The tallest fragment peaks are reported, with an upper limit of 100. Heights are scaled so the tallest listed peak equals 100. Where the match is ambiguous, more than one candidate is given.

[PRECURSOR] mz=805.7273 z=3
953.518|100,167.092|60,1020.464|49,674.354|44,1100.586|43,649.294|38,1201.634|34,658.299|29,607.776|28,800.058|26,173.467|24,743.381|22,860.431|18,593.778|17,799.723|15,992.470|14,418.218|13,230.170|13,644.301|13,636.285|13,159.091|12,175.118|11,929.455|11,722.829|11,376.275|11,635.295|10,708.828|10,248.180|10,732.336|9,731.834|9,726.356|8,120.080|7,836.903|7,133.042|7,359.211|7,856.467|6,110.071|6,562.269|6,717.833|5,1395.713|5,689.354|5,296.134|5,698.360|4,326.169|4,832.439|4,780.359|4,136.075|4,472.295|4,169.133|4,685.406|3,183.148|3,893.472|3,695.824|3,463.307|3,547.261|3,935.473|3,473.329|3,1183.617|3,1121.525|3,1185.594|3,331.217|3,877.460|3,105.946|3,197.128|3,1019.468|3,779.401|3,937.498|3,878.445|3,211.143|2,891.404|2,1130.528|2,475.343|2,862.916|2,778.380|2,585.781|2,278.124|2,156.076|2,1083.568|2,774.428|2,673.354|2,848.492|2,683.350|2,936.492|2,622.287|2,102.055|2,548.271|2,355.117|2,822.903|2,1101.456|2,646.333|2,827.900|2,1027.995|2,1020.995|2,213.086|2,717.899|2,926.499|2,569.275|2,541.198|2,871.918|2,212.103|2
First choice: (tmt)-EISDWC(cam)H(cam)TFPLPVEGWR [0.90]
Modifications: a TMT 6/10/11-plex tag on the N-terminus, carbamidomethylation on C6 and carbamidomethylation on H7
Formula: C108[13C]4H160N27[15N]O30S
Precursor mass error: -3.3 ppm
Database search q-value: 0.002
Protein: Serine hydroxymethyltransferase (CTHT_0016310, G0S282)
Protein positions: 466-482
Protein's organism: Chaetomium thermophilum
Observed mass: 2414.160 Da
Annotation: 102.06 [imm. E], 110.07 [imm. H], 120.08 [imm. F], 133.04 [imm. C(cam)], 159.09 [imm. W], 169.13 [int. PV-CO], 175.12 [y1], 183.15 [int. PL-CO], 197.13 [int. PV], 211.14 [int. PL], 230.17 [tag ion], 278.12 [int. H(cam)T-H2O], 296.13 [int. H(cam)T], 326.17 [int. PVE], 331.22 [a1], 355.12 [int. C(cam)H(cam)], 359.21 [b1], 418.22 [y3], 472.30 [b2], 541.20 [int. WC(cam)H(cam)], 547.26 [y4], 607.78 [b7++], 646.33 [y5], 649.29 [b8-H2O++], 658.30 [b8++], 674.35 [b4], 689.35 [y11-H2O++], 698.36 [y11++], 722.83 [b9-H2O++], 726.36 [y6-NH3], 731.83 [b9++], 732.34 [b9++ M+1], 743.38 [y6], 778.38 [y12++], 780.36 [b10++], 799.72 [precursor-H2O+++], 800.06 [precursor-NH3+++], 827.90 [b11-H2O++], 832.44 [a5], 836.90 [b11++], 856.47 [y7], 860.43 [b5], 936.49 [y8-NH3], 953.52 [y8], 992.47 [a6], 1020.46 [b6], 1028.00 [b15++], 1083.57 [y9-NH3], 1100.59 [y9], 1183.62 [y10-H2O], 1201.63 [y10], 1395.71 [y11]

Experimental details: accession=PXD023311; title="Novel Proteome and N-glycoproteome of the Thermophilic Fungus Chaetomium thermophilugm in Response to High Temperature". Organism(s): Thermochaetoides thermophila. The sample: strain: CGMCC 3.17990; material: mycelium; medium: CCM medium; time: 3 days growth; temperature: 30, 50 and 55 °C mixed in one TMT set; fraction: 7. Digest: trypsin. For these measurements the instrument was Q Exactive Plus and fragmentation was done by HCD.